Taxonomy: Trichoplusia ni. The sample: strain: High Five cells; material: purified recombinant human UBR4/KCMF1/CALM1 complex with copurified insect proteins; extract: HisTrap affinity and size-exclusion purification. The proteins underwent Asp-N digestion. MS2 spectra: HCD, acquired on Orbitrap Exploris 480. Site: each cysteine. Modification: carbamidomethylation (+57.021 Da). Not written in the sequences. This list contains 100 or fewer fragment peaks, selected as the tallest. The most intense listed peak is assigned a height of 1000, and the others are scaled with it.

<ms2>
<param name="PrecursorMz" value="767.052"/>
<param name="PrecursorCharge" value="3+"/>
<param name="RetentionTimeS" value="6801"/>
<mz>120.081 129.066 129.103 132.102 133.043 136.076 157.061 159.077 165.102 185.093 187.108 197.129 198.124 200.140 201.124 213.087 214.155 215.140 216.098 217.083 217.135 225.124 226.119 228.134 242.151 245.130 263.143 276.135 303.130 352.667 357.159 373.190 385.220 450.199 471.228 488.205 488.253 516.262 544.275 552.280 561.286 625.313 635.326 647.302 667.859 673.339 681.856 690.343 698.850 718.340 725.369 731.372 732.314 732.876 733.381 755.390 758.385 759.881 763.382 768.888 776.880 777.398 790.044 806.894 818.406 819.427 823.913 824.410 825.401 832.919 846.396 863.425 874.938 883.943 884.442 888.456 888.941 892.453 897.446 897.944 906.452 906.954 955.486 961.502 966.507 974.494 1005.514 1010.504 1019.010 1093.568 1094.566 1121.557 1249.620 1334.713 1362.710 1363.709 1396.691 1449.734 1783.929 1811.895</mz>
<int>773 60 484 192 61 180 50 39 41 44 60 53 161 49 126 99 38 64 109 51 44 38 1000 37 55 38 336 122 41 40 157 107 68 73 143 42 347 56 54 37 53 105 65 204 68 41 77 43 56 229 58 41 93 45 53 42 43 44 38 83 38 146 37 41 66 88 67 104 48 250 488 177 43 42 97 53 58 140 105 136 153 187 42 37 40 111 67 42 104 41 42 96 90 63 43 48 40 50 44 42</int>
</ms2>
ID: DLRMMAQKFQISSQFPQML
Confidence in the match: 0.99
Modifications: none | Chemical formula: C101H163N27O28S3 | Theoretical neutral mass: 2298.1323 Da | Matched intensity: 71% | Bond coverage: 15 of 18 | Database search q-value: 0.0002 | Protein: Uncharacterized protein LOC113495989 isoform X1 (LOC113495989, A0A7E5VRB3) | Protein positions: 1468-1486 | Organism: Trichoplusia ni
What each peak is: y1 +L 132.102, y2 +M 263.143, y4 +PQ 488.253, y5 +F 635.326, y6 +Q 763.382, y15²⁺ 892.453, b3 +DLR 385.220, b4 +M 516.262, b5 +M 647.302, b6 +A 718.340, b7 +Q 846.396, b8 +K 974.494, b9 +F 1121.557, b9²⁺ 561.286, b10 +Q 1249.620, b10²⁺ 625.313, b11 +I 1362.710, b11²⁺ 681.856, b12 +S 1449.734, b12²⁺ 725.369, b13²⁺ +S 768.888, b14²⁺ +Q 832.919, b15 +F 1811.895, b15²⁺ 906.452, b17²⁺ +PQ 1019.010, y3-H2O 373.190, y4-NH3 471.228, y15-NH3²⁺ 883.943, b9-H2O²⁺ 552.280, b11-NH3²⁺ 673.339, b13-H2O²⁺ 759.881, b14-H2O²⁺ 823.913, b14-NH3²⁺ 824.410, b15-H2O²⁺ 897.446, b15-NH3²⁺ 897.944, b17-NH3²⁺ 1010.504, a2 201.124, a6 690.343, a7 818.406, a9 1093.568, a11 1334.713, int. PQ-CO 198.124, int. QI-CO 214.155, int. SQ 216.098, int. FP-CO 217.135, int. PQ 226.119, int. QI 242.151, int. FP 245.130, int. FQ 276.135, int. SSQ 303.130, int. PQM 357.159, int. SSQF 450.199, immonium F 120.081, b15²⁺ M+1 906.954, a9 M+1 1094.566, b11 M+1 1363.709